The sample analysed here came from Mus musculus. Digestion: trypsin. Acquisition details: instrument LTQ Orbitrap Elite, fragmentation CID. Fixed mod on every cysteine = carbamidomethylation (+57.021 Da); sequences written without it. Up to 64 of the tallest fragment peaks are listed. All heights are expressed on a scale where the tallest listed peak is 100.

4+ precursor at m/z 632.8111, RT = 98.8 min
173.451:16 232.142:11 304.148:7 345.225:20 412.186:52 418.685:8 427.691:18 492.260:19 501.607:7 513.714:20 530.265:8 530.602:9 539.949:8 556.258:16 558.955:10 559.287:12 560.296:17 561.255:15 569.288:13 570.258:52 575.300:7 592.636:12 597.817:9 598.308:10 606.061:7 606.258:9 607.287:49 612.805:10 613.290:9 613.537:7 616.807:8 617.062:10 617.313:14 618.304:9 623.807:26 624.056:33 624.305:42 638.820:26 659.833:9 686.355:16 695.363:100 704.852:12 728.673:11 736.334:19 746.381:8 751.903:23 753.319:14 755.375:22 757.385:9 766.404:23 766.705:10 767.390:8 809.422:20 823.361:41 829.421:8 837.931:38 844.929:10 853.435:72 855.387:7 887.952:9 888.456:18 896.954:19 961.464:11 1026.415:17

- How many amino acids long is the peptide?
  Its length is 22 residues.

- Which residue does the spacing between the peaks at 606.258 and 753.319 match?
  Delta = 147.061; match: phenylalanine (F) (residue mass 147.068).

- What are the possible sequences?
  KTSCEFTGDILRTPVSEDM[+15.9949]LGR (0.99)

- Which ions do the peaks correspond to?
  232.142 → y(2)
304.148 → y(5)^2
345.225 → y(3)
412.186 → y(7)^2
418.685 → b(7)-H2O^2
427.691 → b(7)^2
492.260 → y(4)
501.607 → y(13)^3
513.714 → b(9)^2
539.949 → y(14)^3
558.955 → y(15)^3
559.287 → y(15)^3+i
561.255 → b(10)-H2O^2
569.288 → b(15)^3
570.258 → b(10)^2
592.636 → y(16)^3
598.308 → b(16)^3
606.258 → b(5)
607.287 → y(5)
616.807 → parent-CH4SO^4
617.062 → parent-CH4SO^4+i
617.313 → parent-CH4SO^4+2i
638.820 → y(11)^2
686.355 → y(12)-H2O^2
695.363 → y(12)^2
704.852 → b(12)^2
728.673 → b(19)^3
736.334 → y(6)
751.903 → y(13)^2
753.319 → b(6)
755.375 → b(13)^2
809.422 → y(14)^2
823.361 → y(7)
829.421 → y(15)-NH3^2
837.931 → y(15)^2
844.929 → b(15)-NH3^2
853.435 → b(15)^2
887.952 → b(16)-H2O^2
888.456 → y(16)^2
896.954 → b(16)^2
961.464 → b(17)^2
1026.415 → b(9)

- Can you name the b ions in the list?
  b5, b6, b7, b9, b10, b12, b13, b15, b16, b17 and b19.

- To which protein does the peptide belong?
  V-type proton ATPase subunit B, brain isoform (Atp6v1b2, P62814), residues 109 to 130.